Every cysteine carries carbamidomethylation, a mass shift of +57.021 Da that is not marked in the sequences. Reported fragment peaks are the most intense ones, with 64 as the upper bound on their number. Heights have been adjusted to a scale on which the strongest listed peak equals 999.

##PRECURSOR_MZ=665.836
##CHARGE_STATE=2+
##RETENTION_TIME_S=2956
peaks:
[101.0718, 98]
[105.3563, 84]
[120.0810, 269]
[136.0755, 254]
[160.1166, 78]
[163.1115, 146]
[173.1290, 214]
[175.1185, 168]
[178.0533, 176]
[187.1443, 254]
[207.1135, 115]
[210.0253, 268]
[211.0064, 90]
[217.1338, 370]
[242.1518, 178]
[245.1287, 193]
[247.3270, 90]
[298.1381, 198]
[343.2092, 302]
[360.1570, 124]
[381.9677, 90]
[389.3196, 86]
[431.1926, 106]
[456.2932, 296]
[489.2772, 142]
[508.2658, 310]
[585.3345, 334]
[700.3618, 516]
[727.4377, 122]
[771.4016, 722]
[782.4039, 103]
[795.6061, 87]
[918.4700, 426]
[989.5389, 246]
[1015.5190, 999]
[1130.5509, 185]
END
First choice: LSDPFADELPAR - secure, 99%
Modifications: none
Explained intensity: 68%
Bonds covered: 9 of 11
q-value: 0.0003
Precursor neutral mass: 1329.657 Da
Ion assignments: 175.1185 is y(1)+; 343.2092 is y(3)+; 456.2932 is y(4)+; 585.3345 is y(5)+; 700.3618 is y(6)+; 771.4016 is y(7)+; 918.4700 is y(8)+; 1015.5190 is y(9)+; 508.2658 is y(9)++; 1130.5509 is y(10)+; 298.1381 is b(3)-H2O+; 173.1290 is a(2)+; 217.1338 is int(PF-CO); 245.1287 is int(PF); 360.1570 is int(DPF); 431.1926 is int(DPFA); 120.0810 is imm F

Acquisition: Cleavage enzyme: trypsin. The spectra come from Q Exactive, and fragmentation was by HCD.